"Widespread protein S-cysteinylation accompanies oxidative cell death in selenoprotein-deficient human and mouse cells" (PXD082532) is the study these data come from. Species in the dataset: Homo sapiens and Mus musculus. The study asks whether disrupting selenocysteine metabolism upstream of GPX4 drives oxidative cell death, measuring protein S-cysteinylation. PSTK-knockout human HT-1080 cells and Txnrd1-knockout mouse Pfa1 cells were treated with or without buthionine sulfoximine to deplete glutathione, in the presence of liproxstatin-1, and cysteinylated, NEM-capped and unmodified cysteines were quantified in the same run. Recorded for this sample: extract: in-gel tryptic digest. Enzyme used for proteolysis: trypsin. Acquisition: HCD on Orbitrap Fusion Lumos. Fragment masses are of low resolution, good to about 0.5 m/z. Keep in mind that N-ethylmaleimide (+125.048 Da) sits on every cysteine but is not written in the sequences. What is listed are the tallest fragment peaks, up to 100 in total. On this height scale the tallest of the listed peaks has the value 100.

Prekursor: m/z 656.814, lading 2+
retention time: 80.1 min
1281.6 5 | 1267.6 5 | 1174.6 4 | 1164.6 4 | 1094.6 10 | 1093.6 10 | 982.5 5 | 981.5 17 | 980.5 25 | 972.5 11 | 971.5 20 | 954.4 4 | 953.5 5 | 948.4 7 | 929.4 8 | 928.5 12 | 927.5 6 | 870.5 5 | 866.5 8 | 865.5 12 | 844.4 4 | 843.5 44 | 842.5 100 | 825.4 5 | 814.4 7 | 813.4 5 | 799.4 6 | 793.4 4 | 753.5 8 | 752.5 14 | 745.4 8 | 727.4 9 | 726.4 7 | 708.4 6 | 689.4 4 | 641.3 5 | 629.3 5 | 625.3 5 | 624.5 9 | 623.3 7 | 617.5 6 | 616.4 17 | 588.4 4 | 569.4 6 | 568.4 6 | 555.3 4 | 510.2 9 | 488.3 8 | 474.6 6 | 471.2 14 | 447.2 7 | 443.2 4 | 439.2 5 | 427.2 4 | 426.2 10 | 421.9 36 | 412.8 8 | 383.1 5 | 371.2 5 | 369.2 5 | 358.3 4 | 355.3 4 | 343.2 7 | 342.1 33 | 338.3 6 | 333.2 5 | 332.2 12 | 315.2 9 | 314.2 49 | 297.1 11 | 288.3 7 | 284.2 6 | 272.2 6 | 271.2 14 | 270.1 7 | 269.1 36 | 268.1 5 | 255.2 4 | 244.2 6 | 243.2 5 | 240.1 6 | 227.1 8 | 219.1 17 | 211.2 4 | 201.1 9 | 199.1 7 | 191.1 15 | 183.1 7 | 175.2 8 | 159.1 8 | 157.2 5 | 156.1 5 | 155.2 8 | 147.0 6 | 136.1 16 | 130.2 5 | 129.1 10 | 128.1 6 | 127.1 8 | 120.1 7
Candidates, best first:
#1 CLEPEGAAELR	almost certain
Explained intensity: 41%
Bond coverage: 7 of 10
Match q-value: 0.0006
From protein: Aminopeptidase B (RNPEP, Q9H4A4)
Protein positions: 69-79
Species: Homo sapiens
Order taken from the database: C1-L2, G6-A7, A8-E9
Peak annotations:
157.2,y1-H2O
175.2,y1
201.1,a1
271.2,y2-NH3 or y5-H2O++
288.3,y2
314.2,a2
342.1,b2
421.9,y8++
443.2,a3
471.2,b3
488.3,y4
568.4,b4
616.4,y6
617.5,y6 isotope
727.4,y7-H2O
745.4,y7
842.5,y8
843.5,y8 isotope
953.5,y9-H2O
971.5,y9
972.5,y9 isotope